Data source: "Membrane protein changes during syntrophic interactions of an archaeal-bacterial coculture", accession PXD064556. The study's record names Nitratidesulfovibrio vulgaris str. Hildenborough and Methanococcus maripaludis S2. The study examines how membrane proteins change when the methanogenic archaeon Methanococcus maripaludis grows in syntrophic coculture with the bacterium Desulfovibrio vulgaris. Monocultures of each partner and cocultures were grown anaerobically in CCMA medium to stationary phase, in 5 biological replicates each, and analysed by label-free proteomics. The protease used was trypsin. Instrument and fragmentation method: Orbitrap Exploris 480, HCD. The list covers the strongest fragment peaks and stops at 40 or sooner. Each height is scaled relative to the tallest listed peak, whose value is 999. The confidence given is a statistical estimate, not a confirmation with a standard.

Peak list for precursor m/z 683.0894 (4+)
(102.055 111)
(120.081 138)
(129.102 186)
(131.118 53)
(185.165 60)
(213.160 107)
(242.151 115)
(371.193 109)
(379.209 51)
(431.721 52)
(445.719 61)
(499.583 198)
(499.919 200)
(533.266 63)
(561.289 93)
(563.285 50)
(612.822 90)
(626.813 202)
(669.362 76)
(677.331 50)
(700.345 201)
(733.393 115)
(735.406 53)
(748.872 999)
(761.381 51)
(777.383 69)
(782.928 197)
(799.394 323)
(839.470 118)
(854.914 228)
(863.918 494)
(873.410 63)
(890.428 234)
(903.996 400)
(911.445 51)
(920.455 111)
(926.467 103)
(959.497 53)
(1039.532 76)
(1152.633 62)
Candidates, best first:
- FKELENEIETPFMESIRQEFGR: 90%
Chemical formula: C121H185N31O39S | Calculated mass: 2728.3167 Da | Mass error: +4.3 ppm | Protein match: tRNA pseudouridine synthase Pus10 (pus10, Q6M124) | Measured neutral mass: 2728.328 Da | Order not shown by the fragments: F1-N6, E14-E19, F20-R22
Fragment ions: [(102.055, "E immonium"), (120.081, "F immonium"), (379.209, "y3"), (445.719, "b7^2"), (499.583, "y12^3"), (499.919, "y12^3 M+1"), (533.266, "y13^3"), (561.289, "y9^2"), (626.813, "y10^2"), (700.345, "y11^2"), (733.393, "a6"), (748.872, "y12^2"), (761.381, "b6"), (799.394, "y13^2"), (854.914, "y14-H2O^2"), (863.918, "y14^2"), (873.410, "b7-NH3"), (890.428, "b7"), (911.445, "y15-H2O^2"), (920.455, "y15^2")]